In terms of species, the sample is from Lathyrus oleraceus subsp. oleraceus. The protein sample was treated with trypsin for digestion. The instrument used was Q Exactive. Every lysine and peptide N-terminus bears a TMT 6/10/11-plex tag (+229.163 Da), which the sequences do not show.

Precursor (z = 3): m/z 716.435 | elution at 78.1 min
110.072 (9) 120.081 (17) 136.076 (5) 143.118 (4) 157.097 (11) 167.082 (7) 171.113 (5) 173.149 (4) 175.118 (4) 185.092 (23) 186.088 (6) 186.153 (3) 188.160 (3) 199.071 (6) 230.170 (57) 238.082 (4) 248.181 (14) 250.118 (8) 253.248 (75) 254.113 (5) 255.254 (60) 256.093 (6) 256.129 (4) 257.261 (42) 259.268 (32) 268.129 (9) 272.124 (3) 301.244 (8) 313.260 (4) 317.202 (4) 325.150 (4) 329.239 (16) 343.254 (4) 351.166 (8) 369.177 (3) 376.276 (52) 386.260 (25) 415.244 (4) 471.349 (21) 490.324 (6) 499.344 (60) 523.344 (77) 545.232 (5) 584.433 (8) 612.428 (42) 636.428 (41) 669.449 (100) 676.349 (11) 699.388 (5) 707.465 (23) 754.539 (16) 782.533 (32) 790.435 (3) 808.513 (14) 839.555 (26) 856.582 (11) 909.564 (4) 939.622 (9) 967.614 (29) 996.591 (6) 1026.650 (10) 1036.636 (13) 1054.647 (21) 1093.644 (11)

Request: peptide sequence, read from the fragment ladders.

Precursor at m/z 716.435 and 3+, hence neutral mass 2146.283 Da.

y ladder (C-terminus first), start = water + proton (19.018):
y1 376.276: +357.258 = K(+229.16)
y2 523.344: +147.068 = F
y3 636.428: +113.084 = L/I
y4 707.465: +71.037 = A
y5 808.513: +101.048 = T
y6 909.564: +101.051 = T
y7 996.591: +87.027 = S
y8 1093.644: +97.053 = P
Subtract the last y ion from the whole peptide (MH+): 1053.65 = a gap of unknown composition

Reading the b ions from the N-terminus, with a proton (1.007) as the start:
b1 329.239: +328.232 = V with the terminal +229.16
b2 386.260: +57.021 = G
b3 499.344: +113.084 = L/I
b4 612.428: +113.084 = L/I
b5 669.449: +57.021 = G
b6 782.533: +113.084 = L/I
b7 839.555: +57.022 = G
b8 967.614: +128.059 = Q
b9 1054.647: +87.033 = S

The matching sequence is VGLIGLGQSPSTTALFK, which has a calculated mass of 2146.277 Da. The mass differences alone cannot distinguish L from I.

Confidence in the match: 0.99
Ions assigned:
* 120.081 = Imm-F
* 143.118 = GL-CO internal
* 157.097 = SP-CO internal
* 167.082 = SP-H2O internal
* 171.113 = GL internal
* 185.092 = SP internal
* 186.088 = GQ internal
* 230.170 = whole tag
* 254.113 = SPS-H2O internal
* 272.124 = SPS internal
* 301.244 = a_1
* 329.239 = b_1
* 376.276 = y_1
* 386.260 = b_2
* 471.349 = a_3
* 499.344 = b_3
* 523.344 = y_2
* 584.433 = a_4
* 612.428 = b_4
* 636.428 = y_3
* 669.449 = b_5
* 707.465 = y_4
* 754.539 = a_6
* 782.533 = b_6
* 808.513 = y_5
* 839.555 = b_7
* 909.564 = y_6
* 939.622 = a_8
* 967.614 = b_8
* 996.591 = y_7
* 1026.650 = a_9
* 1036.636 = b_9-H2O
* 1054.647 = b_9
* 1093.644 = y_8